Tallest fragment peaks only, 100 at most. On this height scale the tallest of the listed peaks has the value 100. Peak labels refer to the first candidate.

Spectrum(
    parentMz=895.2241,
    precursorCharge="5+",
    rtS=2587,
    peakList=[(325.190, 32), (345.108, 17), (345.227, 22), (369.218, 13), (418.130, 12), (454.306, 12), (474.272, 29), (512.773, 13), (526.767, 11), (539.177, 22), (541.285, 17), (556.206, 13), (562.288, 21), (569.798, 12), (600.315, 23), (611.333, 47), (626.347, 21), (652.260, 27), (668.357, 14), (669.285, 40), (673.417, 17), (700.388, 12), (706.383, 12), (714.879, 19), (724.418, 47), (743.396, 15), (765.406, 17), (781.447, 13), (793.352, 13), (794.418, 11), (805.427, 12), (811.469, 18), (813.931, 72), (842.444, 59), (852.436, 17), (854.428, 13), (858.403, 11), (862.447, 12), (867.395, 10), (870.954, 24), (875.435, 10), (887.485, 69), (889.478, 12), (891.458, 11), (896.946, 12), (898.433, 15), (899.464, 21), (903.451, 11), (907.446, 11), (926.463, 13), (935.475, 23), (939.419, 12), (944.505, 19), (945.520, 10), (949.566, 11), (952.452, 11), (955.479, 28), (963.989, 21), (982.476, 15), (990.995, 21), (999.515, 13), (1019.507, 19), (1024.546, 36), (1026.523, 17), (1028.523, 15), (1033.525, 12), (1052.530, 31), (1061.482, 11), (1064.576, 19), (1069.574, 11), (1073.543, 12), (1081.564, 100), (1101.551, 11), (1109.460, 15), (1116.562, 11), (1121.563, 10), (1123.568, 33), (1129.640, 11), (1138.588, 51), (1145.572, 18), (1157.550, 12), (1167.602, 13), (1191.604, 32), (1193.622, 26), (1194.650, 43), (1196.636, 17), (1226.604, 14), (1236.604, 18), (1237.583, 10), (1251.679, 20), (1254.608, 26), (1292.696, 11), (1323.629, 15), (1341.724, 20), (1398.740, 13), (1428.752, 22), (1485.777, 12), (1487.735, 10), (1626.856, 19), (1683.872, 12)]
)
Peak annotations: 1081.564 = y_8, 887.485 = y_7, 842.444 = y_14^2, 1138.588 = y_9, 611.333 = y_5, 724.418 = y_6, 669.285 = b_6, 325.190 = int(PNL), 474.272 = y_4, 955.479 = y_16-17^2, 652.260 = b_6-17, 345.227 = y_3, 539.177 = b_5-17, 963.989 = y_16^2, 626.347 = int(PPFQR), 899.464 = y_15^2, 1251.679 = y_10, 1019.507 = y_17-17^2, 345.108 = b_3, 541.285 = y_8^2, 743.396 = y_12^2, 556.206 = b_5, 1398.740 = y_11, 1485.777 = y_12, 1683.872 = y_14, 569.798 = y_9^2, 1101.551 = y_18^2, 1121.563 = y_9-17
Putative IDs:
- DDNPNLPPFQRPEAEAMC[Carbamidomethyl]TSFQENPTSFLGH[Carbamidomethyl]YLHEVAR - 10%
- DDNPNLPPFQRPE[Carbamidomethyl]AEAMC[Carbamidomethyl]TSFQENPTSFLGHYLHEVAR - 10%
- DDNPNLPPFQRPEAE[Carbamidomethyl]AMC[Carbamidomethyl]TSFQENPTSFLGHYLHEVAR - 10%
Observed mass: 4471.084 Da

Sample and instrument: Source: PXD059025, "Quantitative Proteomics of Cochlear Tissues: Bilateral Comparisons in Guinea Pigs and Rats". Organisms in this study: Rattus norvegicus and Cavia porcellus. Conditions of this sample: run type: fraction series; material: cochlea (whole tissue); health: healthy; extract: SDS-PAGE in-gel trypsin digest; fraction: gel slice 4. The protease here was trypsin. The fragmentation method was HCD, and the measurements were made on Q Exactive.